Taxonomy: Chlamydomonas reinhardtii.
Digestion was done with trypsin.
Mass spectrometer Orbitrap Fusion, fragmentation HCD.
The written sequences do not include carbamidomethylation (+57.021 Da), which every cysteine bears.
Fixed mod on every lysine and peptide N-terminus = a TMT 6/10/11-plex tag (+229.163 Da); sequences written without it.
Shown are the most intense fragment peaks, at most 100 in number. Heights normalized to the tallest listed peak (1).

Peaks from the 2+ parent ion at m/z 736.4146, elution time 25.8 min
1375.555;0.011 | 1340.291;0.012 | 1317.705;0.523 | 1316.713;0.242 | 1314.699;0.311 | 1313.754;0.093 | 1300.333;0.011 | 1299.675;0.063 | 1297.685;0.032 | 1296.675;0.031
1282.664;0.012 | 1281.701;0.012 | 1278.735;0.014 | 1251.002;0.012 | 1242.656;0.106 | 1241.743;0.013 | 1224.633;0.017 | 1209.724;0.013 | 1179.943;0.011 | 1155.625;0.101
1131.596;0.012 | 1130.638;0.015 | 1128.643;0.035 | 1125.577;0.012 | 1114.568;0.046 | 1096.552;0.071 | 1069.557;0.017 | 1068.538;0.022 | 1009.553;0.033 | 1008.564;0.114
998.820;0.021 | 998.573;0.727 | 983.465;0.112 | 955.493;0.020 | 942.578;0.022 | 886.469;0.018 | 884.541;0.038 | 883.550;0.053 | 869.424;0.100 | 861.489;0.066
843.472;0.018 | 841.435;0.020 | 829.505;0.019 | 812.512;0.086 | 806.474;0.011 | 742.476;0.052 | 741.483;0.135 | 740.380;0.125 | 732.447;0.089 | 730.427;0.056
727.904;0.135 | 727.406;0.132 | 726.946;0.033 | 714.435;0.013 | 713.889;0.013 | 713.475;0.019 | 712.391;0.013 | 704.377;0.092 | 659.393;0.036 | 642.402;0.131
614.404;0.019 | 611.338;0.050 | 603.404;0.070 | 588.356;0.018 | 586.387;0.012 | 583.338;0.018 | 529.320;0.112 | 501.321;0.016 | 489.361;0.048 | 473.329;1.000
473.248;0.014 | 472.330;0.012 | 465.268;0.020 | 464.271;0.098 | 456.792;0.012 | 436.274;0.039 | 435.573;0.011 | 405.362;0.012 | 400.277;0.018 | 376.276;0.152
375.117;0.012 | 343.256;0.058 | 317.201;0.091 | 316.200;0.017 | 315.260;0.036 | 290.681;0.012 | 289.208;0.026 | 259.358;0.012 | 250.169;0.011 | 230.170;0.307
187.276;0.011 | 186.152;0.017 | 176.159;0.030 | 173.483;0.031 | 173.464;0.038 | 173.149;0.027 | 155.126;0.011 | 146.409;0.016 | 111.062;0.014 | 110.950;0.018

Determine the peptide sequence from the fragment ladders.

Precursor (2+) at m/z 736.4146: neutral mass 1470.815 Da.

The y series is read from the C-terminus and starts from water plus a proton (19.018):
y1 376.276: +357.258 = K(+229.16)
y2 489.361: +113.085 = L/I
y3 603.404: +114.043 = N
y4 732.447: +129.043 = E
y5 861.489: +129.042 = E
y6 1008.564: +147.075 = F
y7 1155.625: +147.061 = F
Delta mass, final y ion to intact peptide (MH+): 316.20 = S with the terminal +229.16

The b series is read from the N-terminus and starts from a proton (1.007):
b1 317.201: +316.194 = S with the terminal +229.16
b2 464.271: +147.070 = F
b3 611.338: +147.067 = F
b4 740.380: +129.042 = E
b5 869.424: +129.044 = E
b6 983.465: +114.041 = N
b7 1096.552: +113.087 = L/I
MH+ minus water minus the last b ion: 357.26 = K(+229.16)

The matching peptide is SFFEENLK; 1470.812 Da is its calculated mass. Telling L from I takes more than these masses.

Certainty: high, 99%
Peak identities: 230.170 whole tag | 376.276 y1 | 727.904 precursor-NH3++ | 727.406 precursor-H2O++ | 740.380 b4 | 1008.564 y6 | 983.465 b6 | 1155.625 y7 | 869.424 b5 | 464.271 b2 | 317.201 b1 | 732.447 y4 | 1096.552 b7 | 603.404 y3 | 861.489 y5 | 611.338 b3 | 489.361 y2 | 436.274 a2 | 289.208 a1 | 841.435 a5 | 843.472 y5-H2O | 714.435 y4-H2O | 712.391 a4 | 472.330 y2-NH3